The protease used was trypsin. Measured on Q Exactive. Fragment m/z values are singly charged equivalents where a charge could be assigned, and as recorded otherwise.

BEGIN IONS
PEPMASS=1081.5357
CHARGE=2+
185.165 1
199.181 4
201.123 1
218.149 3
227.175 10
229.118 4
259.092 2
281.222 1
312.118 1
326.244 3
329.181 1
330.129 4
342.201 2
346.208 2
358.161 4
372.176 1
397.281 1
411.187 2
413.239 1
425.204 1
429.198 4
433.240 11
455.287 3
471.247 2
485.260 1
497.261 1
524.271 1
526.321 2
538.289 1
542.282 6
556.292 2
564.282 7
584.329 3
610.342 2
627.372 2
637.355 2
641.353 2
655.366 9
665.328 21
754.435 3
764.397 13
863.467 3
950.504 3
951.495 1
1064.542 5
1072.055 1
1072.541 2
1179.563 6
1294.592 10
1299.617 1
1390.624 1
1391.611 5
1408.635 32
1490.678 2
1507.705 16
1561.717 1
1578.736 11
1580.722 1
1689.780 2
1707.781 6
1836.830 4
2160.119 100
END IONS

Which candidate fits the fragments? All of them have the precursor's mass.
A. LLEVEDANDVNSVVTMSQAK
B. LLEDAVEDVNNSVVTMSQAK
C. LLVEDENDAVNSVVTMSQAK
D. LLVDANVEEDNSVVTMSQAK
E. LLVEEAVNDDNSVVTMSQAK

E, which is LLVEEAVNDDNSVVTMSQAK.

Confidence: confident
Marked peaks: 199.181 [a2]; 201.123 [y2-NH3]; 218.149 [y2]; 227.175 [b2]; 229.118 [int(VE)]; 259.092 [int(EE)]; 312.118 [int(EEA-H2O)]; 326.244 [b3]; 329.181 [y3-NH3]; 330.129 [int(EEA)]; 342.201 [int(LVE)]; 346.208 [y3]; 358.161 [int(VEE)]; 429.198 [int(VEEA)]; 433.240 [y4]; 455.287 [b4]; 471.247 [int(LVEE)]; 564.282 [y5]; 584.329 [b5]; 627.372 [a6]; 637.355 [b6-H2O]; 655.366 [b6]; 665.328 [y6]; 754.435 [b7]; 764.397 [y7]; 863.467 [y8]; 950.504 [y9]; 1064.542 [y10]; 1179.563 [y11]; 1294.592 [y12]; 1299.617 [b12]; 1390.624 [y13-H2O]; 1391.611 [y13-NH3]; 1408.635 [y13]; 1490.678 [y14-NH3]; 1507.705 [y14]; 1561.717 [y15-NH3]; 1578.736 [y15]; 1689.780 [y16-H2O]; 1707.781 [y16]; 1836.830 [y17]